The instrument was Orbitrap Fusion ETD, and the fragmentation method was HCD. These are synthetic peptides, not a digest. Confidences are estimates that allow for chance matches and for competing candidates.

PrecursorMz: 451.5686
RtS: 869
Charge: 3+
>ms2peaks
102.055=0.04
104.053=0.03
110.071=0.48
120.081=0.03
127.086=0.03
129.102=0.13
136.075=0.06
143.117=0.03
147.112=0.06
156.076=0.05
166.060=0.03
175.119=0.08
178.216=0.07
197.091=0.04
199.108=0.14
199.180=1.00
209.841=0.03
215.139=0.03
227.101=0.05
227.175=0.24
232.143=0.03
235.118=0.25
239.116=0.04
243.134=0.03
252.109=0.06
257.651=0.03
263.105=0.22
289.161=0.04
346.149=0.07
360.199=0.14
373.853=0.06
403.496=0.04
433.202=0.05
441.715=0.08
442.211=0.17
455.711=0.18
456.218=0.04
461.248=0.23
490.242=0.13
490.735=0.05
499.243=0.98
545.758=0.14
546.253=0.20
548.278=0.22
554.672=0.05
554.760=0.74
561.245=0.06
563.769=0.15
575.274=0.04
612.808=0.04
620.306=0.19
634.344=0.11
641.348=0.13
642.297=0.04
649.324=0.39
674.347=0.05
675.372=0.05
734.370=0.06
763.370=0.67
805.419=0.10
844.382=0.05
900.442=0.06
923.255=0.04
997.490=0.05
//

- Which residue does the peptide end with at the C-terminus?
  R, that is, arginine.

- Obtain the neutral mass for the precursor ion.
  1351.684 Da, calculated as (m/z − 1.00728) × 3.

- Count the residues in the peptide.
  Number of residues: 13.

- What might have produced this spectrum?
  LIEPHNTSTAGGR
Estimated probability: 99%

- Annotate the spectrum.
  175.119 y1, 232.143 y2, 289.161 y3, 360.199 y4, 461.248 y5, 548.278 y6, 649.324 y7, 763.370 y8, 997.490 y10, 499.243 y10(2+), 563.769 y11(2+), 620.306 y12(2+), 227.175 b2, 805.419 b7, 441.715 y9-H2O(2+), 442.211 y9-NH3(2+), 490.242 y10-H2O(2+), 490.735 y10-NH3(2+), 554.760 y11-H2O(2+), 199.180 a2, 199.108 EP-CO internal, 215.139 IE-CO internal, 227.101 EP internal, 235.118 PH internal, 243.134 IE internal, 252.109 HN internal, 102.055 Imm-E, 110.071 Imm-H

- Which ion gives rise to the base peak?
  The peak at m/z 199.180 is assigned to a2, which represents the first 2 residues (LI), charge 1+, minus CO.

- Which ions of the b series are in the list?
  b2 and b7.

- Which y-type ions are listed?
  y1, y2, y3, y4, y5, y6, y7, y8, y10, y11 and y12.